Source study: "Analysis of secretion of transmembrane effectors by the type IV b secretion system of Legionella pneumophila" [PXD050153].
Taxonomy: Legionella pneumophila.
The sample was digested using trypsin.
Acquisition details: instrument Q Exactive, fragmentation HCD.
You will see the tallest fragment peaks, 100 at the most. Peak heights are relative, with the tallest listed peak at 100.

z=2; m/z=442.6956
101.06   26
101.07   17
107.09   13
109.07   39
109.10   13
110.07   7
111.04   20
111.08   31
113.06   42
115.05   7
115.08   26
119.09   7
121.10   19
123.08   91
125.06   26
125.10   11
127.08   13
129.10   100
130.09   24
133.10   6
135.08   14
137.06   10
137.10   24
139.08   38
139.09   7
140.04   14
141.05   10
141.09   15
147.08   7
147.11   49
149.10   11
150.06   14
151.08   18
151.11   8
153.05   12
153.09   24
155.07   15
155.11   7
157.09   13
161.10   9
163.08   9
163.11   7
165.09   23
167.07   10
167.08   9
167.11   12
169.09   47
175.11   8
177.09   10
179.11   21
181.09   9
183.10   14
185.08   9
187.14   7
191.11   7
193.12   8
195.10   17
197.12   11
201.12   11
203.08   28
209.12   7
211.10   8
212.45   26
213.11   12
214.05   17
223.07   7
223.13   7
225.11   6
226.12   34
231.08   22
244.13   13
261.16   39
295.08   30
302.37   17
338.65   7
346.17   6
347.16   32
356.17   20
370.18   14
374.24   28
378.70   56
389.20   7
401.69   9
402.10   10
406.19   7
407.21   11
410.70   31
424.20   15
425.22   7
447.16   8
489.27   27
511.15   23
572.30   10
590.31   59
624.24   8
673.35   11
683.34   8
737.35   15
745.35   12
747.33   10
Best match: M[Oxidation]M[Oxidation]TDLNK
Conf.: very strong, 99%
Calculated monoisotopic mass: 883.3779 Da
Order taken from the database: none
Assignments: 129.10 y1-H2O; 130.09 y1-NH3; 147.11 y1; 231.08 b2-CH4SO; 244.13 y2-NH3; 261.16 y2; 295.08 b2; 374.24 y3; 410.70 precursor-CH4SO++; 447.16 b4-CH4SO; 489.27 y4; 511.15 b4; 572.30 y5-H2O; 590.31 y5; 624.24 b5; 673.35 y6-CH4SO; 737.35 y6